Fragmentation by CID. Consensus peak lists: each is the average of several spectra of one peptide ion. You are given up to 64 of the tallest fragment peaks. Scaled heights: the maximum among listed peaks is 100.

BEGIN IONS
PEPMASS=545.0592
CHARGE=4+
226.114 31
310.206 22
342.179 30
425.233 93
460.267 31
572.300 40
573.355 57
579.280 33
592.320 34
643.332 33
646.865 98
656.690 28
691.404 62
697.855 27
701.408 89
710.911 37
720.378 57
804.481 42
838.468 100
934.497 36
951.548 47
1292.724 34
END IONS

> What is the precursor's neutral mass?
First m/z − 1.00728, then × 4: 2176.208 Da.

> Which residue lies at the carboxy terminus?
K, lysine.

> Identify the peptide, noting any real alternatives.
PLVDFANKPMILHQIEALK [0.99]

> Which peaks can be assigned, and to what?
b3	310.206
internal-PMI	342.179
b4	425.233
y4	460.267
b5	572.300
y5	573.355
internal-PMILH	592.320
b6	643.332
y11 2+	646.865
y6	701.408
y12 2+	710.911
internal-PMILHQ	720.378
y7	838.468
y16 2+	934.497
y8	951.548
y11	1292.724

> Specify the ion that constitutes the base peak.
The m/z 838.468 peak is y7, meaning the last 7 residues (HQIEALK), charge 1+.

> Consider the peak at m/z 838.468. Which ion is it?
The ion y7 accounts for m/z 838.468: the last 7 residues (HQIEALK), charge 1+.

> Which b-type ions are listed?
b3, b4, b5 and b6.